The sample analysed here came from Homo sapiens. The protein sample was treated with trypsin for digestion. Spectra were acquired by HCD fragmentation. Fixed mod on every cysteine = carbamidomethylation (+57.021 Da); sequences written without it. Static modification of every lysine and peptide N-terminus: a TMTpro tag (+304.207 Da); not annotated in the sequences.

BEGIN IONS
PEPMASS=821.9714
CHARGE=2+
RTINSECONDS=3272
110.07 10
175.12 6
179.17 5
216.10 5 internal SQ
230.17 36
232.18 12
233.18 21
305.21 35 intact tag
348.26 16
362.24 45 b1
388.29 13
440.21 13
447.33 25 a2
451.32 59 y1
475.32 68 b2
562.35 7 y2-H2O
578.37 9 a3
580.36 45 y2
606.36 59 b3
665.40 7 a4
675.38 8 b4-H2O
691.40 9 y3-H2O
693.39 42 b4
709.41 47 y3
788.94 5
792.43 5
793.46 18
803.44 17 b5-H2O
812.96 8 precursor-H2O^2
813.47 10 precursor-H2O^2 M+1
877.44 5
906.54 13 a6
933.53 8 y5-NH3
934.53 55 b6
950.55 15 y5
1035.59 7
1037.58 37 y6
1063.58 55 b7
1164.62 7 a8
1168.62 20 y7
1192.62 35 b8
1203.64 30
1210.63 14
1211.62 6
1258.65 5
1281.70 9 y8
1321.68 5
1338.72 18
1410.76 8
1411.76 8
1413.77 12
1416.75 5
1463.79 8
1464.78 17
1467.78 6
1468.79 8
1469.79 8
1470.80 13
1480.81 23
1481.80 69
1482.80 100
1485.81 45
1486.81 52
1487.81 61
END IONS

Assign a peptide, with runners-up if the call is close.
GLMSQLEEK - 0.99

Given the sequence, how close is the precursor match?
That is an error of +1.6 ppm, since the calculated m/z is 821.9701.

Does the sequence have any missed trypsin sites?
No missed cleavages.